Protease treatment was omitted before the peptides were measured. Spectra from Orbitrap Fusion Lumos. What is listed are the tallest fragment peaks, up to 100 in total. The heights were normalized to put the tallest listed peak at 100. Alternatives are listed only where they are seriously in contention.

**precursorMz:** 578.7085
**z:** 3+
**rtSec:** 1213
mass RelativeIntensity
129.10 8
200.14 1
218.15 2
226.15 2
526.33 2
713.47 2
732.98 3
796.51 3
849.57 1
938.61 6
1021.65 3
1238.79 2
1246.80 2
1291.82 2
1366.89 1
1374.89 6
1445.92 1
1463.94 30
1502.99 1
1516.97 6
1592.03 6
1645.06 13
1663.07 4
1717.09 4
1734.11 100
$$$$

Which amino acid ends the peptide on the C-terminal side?
Alanine, A.

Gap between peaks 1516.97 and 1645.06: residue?
A gap of 128.09 fits lysine (K), residue mass 128.09.

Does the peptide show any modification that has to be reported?
None to report.

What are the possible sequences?
AAKPKTAKPKAAKPKKA, probability 98%

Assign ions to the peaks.
y2-H2O = 200.14 | y2 = 218.15 | internal PKTAK = 526.33 | y7 = 713.47 | b8 = 796.51 | y9 = 938.61 | b10 = 1021.65 | y12 = 1238.79 | b13 = 1291.82 | y13 = 1366.89 | y14-H2O = 1445.92 | y14 = 1463.94 | b15 = 1516.97 | y15 = 1592.03 | b16 = 1645.06 | y16 = 1663.07 | prec = 1734.11

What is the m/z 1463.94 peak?
That's y14 at m/z 1463.94, in other words the last 14 residues (PKTAKPKAAKPKKA), charge 1+.

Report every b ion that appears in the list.
b8, b10, b13, b15 and b16.

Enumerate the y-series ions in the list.
y2, y7, y9, y12, y13, y14, y15 and y16.

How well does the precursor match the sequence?
Compared with the calculated m/z (578.7086), the error amounts to -0.2 ppm.